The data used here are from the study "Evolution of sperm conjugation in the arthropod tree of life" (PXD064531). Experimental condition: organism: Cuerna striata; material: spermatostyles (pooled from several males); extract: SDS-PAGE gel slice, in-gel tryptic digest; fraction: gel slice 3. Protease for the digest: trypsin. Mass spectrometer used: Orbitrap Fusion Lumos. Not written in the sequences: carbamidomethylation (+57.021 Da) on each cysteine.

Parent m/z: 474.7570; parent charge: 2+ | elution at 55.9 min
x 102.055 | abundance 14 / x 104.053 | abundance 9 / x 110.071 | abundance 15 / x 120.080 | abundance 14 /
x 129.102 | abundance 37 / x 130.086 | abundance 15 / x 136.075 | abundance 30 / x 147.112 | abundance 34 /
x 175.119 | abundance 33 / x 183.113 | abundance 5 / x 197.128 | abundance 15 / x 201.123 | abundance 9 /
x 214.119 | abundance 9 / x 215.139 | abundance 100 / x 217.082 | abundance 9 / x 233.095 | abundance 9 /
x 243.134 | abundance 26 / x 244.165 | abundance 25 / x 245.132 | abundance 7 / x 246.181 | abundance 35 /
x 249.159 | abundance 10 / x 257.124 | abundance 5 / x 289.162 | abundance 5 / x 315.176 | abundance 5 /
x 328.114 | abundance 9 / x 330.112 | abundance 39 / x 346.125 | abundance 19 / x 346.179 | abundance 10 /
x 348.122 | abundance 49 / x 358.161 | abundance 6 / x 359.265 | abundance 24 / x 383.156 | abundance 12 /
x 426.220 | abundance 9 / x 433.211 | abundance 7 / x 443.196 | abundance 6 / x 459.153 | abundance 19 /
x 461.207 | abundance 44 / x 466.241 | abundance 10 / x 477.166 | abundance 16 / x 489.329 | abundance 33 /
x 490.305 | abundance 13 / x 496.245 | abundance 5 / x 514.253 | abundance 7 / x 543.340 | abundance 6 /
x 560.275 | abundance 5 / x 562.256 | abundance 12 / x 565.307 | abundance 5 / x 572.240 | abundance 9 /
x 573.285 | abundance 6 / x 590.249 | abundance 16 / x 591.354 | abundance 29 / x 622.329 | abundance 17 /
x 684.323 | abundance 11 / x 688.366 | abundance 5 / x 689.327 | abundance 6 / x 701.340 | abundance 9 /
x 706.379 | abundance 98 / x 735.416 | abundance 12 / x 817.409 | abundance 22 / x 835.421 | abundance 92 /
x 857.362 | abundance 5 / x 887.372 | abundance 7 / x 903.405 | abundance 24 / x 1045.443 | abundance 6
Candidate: LEDTMLVK (very strong, 99%)
Mods: none
Elemental formula: C41H73N9O14S
Backbone bonds with an ion: 7 of 7
Protein match: T-complex protein 1 subunit epsilon (g.34502, A0A1B6GHV6)
Residues: 220-227
Precursor neutral mass: 947.499 Da
Order not shown by the fragments: none
What each peak is: 147.112: y1, 246.181: y2, 359.265: y3, 490.305: y4, 591.354: y5, 706.379: y6, 835.421: y7, 243.134: b2, 358.161: b3, 590.249: b5, 129.102: y1-18, 130.086: y1-17, 688.366: y6-18, 817.409: y7-18, 572.240: b5-18, 215.139: a2, 562.256: a5, 466.241: parent-17^2, 217.082: int DT, 233.095: int TM, 245.132: int ML, 328.114: int EDT-18, 330.112: int DTM-18, 346.125: int EDT, 346.179: int TML, 348.122: int DTM, 461.207: int DTML, 477.166: int EDTM, 102.055: immonium E, 104.053: immonium M